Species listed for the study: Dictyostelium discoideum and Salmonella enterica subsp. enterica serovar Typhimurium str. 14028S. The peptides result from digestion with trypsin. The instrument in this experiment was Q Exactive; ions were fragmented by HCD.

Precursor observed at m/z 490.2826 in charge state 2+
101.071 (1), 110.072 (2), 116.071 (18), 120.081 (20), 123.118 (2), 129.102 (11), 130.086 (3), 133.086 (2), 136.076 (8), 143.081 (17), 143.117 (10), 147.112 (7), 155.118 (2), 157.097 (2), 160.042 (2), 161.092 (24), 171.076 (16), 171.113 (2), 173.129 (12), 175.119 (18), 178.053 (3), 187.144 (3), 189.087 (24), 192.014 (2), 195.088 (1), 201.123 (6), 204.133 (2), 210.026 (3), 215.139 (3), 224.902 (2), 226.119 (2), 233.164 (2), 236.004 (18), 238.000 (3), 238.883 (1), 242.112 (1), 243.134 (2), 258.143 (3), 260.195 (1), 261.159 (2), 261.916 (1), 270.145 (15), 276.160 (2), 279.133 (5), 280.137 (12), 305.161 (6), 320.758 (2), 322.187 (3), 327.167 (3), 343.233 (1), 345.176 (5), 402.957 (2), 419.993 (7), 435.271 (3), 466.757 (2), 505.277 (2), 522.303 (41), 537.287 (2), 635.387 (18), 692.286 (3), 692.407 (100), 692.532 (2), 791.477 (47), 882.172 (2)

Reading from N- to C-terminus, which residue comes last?
R, that is, arginine.

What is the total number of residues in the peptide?
9 amino acid residues.

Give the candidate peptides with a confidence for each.
STVGISLFR
Probability correct: 0.99
Other possibilities: nothing close

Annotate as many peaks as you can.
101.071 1 unknown
110.072 2 unknown
116.071 18 unknown
120.081 20 F immonium
123.118 2 unknown
129.102 11 VG-CO internal
130.086 3 unknown
133.086 2 unknown
136.076 8 unknown
143.081 17 unknown
143.117 10 GI-CO internal
147.112 7 unknown
155.118 2 unknown
157.097 2 VG internal
160.042 2 unknown
161.092 24 a2
171.076 16 b2-H2O
171.113 2 GI internal
173.129 12 TV-CO internal
175.119 18 y1
178.053 3 unknown
187.144 3 unknown
189.087 24 b2
192.014 2 unknown
195.088 1 unknown
201.123 6 TV internal
204.133 2 unknown
210.026 3 unknown
215.139 3 unknown
224.902 2 unknown
226.119 2 unknown
233.164 2 LF-CO internal
236.004 18 unknown
238.000 3 unknown
238.883 1 unknown
242.112 1 unknown
243.134 2 unknown
258.143 3 TVG internal
260.195 1 unknown
261.159 2 LF internal
261.916 1 unknown
270.145 15 b3-H2O
276.160 2 unknown
279.133 5 unknown
280.137 12 unknown
305.161 6 y2-NH3
320.758 2 unknown
322.187 3 y2
327.167 3 b4-H2O
343.233 1 unknown
345.176 5 b4
402.957 2 unknown
419.993 7 unknown
435.271 3 y3
466.757 2 unknown
505.277 2 y4-NH3
522.303 41 y4
537.287 2 unknown
635.387 18 y5
692.286 3 unknown
692.407 100 y6
692.532 2 unknown
791.477 47 y7
882.172 2 unknown

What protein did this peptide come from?
ABC transporter C family member 13 (abcC13, Q54V86, Dictyostelium discoideum), residues 1144 to 1152; number of other genes with the same peptide: 1.

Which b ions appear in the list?
b2 and b4.